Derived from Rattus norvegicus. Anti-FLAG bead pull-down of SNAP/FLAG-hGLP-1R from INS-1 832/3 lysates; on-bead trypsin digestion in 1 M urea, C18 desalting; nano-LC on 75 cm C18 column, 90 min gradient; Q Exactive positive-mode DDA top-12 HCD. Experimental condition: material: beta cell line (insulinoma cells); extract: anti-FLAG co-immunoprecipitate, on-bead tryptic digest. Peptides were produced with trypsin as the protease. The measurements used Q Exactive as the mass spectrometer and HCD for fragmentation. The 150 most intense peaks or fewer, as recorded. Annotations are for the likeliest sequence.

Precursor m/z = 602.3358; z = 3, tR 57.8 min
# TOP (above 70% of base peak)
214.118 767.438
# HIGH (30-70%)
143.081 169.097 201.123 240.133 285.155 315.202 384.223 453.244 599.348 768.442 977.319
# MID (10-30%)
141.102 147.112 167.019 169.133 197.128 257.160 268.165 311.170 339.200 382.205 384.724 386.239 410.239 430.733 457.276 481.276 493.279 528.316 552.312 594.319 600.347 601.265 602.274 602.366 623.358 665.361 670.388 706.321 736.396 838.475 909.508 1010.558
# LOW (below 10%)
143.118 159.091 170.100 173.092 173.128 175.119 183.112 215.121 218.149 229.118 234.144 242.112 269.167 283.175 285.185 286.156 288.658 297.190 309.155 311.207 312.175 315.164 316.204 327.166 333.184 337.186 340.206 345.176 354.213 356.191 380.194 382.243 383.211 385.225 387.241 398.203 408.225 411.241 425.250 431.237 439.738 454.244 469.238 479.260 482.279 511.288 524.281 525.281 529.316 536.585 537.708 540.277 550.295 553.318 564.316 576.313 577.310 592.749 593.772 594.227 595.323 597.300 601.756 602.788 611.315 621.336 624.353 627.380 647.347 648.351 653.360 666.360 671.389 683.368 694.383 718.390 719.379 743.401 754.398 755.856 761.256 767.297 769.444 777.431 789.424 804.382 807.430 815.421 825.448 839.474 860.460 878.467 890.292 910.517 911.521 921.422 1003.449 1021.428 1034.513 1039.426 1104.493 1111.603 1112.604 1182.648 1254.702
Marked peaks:
ion	m/z
y1	147.11
y2	218.15
y3	315.20
y4	386.24
y5	457.28
y6	528.32
y7	599.35
y8	670.39
y9	767.44
y9(2+)	384.22
y10	838.48
y11	909.51
y12	1010.56
y13	1111.60
y14	1182.65
b2	143.08
b3	214.12
b4	285.16
b5	382.21
b6	481.28
b7	552.31
b9	694.38
y2-17	201.12
y3-18	297.19
y6-17	511.29
y8-17	653.36
b11-18	878.47
a4	257.16
a5	354.21
internal AP-28	141.10
internal AP	169.10
internal PV-28	169.13
internal AT	173.09
internal PV	197.13
internal AAP	240.13
internal APV	268.17
internal AAAP	311.17
internal AAAT	315.16
internal AAPV	339.20
internal AATT	345.18
internal PVAAA	410.24
internal PAAAAA	453.24
internal AP isotope	170.10
b3 isotope	215.12
internal APV isotope	269.17
b4 isotope	286.16
internal AAAP isotope	312.18
y3 isotope	316.20
internal AAPV isotope	340.21
b5 isotope	383.21
y9(2+) isotope	384.72
y9(2+) 2nd isotope	385.23
y4 isotope	387.24
internal PVAAA isotope	411.24
internal PAAAAA isotope	454.24
b6 isotope	482.28
y6 isotope	529.32
b7 isotope	553.32
y7 isotope	600.35
y8 isotope	671.39
y9 isotope	768.44
y9 2nd isotope	769.44
y10 isotope	839.47
y11 isotope	910.52
y11 2nd isotope	911.52
y13 isotope	1112.60
Peptide matches:
- AAAAPVAAATTAAPAAAAAPAK, secure, 99%
Formula: C79H133N23O25; Theoretical neutral mass: 1803.9843 Da; Mass error: +0.7 ppm; Intensity explained: 69%; Bonds covered: 20 of 21; Residues the ladder does not order: none